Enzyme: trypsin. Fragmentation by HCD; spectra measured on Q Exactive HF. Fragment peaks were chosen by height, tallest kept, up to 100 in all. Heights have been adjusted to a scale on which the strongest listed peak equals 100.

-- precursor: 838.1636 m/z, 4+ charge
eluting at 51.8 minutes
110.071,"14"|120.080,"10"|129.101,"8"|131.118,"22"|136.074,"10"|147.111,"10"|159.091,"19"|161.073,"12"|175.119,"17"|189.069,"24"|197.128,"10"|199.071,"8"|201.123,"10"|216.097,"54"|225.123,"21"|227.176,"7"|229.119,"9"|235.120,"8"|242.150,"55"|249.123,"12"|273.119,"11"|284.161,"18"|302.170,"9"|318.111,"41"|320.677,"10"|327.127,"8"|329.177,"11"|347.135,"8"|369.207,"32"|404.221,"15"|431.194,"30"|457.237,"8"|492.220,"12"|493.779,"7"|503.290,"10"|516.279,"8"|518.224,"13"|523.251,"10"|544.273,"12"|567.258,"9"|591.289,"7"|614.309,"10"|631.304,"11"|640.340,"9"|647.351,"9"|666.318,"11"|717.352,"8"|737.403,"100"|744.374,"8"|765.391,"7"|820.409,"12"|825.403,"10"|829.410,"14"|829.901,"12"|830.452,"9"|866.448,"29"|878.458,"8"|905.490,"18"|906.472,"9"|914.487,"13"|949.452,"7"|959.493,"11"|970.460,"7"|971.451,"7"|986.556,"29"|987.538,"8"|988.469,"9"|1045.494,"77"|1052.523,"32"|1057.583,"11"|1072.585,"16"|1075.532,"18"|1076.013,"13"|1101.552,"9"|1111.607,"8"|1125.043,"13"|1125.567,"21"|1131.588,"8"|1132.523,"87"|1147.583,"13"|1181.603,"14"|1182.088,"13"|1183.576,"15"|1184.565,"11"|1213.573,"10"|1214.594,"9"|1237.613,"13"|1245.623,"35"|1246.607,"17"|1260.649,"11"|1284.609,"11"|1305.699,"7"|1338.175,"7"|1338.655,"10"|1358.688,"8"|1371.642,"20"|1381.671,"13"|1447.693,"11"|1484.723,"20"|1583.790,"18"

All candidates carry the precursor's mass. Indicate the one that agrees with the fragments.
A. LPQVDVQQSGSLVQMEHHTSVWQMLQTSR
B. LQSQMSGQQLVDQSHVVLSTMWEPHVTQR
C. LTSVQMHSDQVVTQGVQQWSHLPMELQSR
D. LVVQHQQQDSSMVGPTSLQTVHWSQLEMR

The answer is B. How many b and y ions does each candidate match? 4 for A, 26 for B, 5 for C and 3 for D.

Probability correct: 0.99
Explained peaks:
ion	m/z
y6	737.403
b2	242.150
y21²⁺	1245.623
y6²⁺	369.207
y8	1052.523
y7	866.448
b2-NH3	225.123
y11	1371.642
y12	1484.723
W immonium	159.091
LST-H2O internal	284.161
y13	1583.790
y18²⁺	1075.532
y1	175.119
y9	1183.576
y3	404.221
y20²⁺	1181.603
H immonium	110.071
y19²⁺	1125.043
y24²⁺	1381.671
b3	329.177
SGQ internal	273.119
y10	1284.609
y4	503.290
y5²⁺	320.677
b15-H2O²⁺	825.403
y5	640.340
b10	1101.552
b9	988.469
LST internal	302.170
SQM internal	347.135
y18³⁺	717.352
b4	457.237
y23²⁺	1338.175
b9-H2O	970.460